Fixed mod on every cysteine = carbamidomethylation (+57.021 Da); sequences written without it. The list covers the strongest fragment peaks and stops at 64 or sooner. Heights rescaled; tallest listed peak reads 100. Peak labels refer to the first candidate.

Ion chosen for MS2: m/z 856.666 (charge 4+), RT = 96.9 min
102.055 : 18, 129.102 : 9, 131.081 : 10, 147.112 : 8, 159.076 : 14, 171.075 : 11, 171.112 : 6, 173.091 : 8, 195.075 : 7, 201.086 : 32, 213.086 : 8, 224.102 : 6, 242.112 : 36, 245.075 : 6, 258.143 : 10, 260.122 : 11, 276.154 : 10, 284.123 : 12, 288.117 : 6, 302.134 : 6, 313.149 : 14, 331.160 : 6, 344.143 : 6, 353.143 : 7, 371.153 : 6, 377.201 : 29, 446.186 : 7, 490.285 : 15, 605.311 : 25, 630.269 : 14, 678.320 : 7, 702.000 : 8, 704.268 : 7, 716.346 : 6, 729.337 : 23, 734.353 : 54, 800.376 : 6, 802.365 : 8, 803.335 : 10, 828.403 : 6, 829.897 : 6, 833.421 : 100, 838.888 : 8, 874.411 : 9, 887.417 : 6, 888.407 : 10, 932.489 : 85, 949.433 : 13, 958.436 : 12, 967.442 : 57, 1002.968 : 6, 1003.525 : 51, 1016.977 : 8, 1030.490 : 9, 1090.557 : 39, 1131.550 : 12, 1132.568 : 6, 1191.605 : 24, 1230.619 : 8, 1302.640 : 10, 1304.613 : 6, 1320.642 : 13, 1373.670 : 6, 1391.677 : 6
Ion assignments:
147.112 y1+ +K
276.154 y2+ +E
377.201 y3+ +T
490.285 y4+ +L
605.311 y5+ +D
734.353 y6+ +E
833.421 y7+ +V
932.489 y8+ +V
1003.525 y9+ +A
1090.557 y10+ +S
1191.605 y11+ +T
1320.642 y12+ +E
1391.677 y13+ +A
159.076 b2+ +AS
260.122 b3+ +T
331.160 b4+ +A
446.186 b5+ +D
704.268 b7+ +EE
803.335 b8+ +V
1304.613 b13+
838.888 b16++ +KDE
874.411 b17++ +A
967.442 b19++ +AD
1016.977 b20++ +V
129.102 y1-H2O+
258.143 y2-H2O+
716.346 y6-H2O+
1302.640 y12-H2O+
1373.670 y13-H2O+
242.112 b3-H2O+
313.149 b4-H2O+
958.436 b19-H2O++
131.081 a2+
171.112 VA internal
173.091 TA internal
201.086 EA internal
245.075 DE internal
284.123 AET-H2O internal
288.117 TAD internal
302.134 AET internal
344.143 VED internal
102.055 imm E
Sequences that fit:
1. ASTADEEVTSTIVKDEAADVAETSAVVEDLTEK 99%
Modifications: none
Formula: C142H235N35O62
Calculated mass: 3422.6312 Da
Share of listed intensity explained: 81%
Bonds covered: 23 of 32
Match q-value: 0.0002
From protein: Uncharacterized protein (AXG93_2381s1380, A0A176VQ56)
Precursor neutral mass: 3422.635 Da
Residues the ladder does not order: A1-S2, T9-V13, K14-E16, A18-D19

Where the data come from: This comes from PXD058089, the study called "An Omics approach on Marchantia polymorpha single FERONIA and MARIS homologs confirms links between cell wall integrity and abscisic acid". The sample derives from Marchantia polymorpha. The digesting enzyme was trypsin. The spectra come from Q Exactive Plus, and fragmentation was by HCD.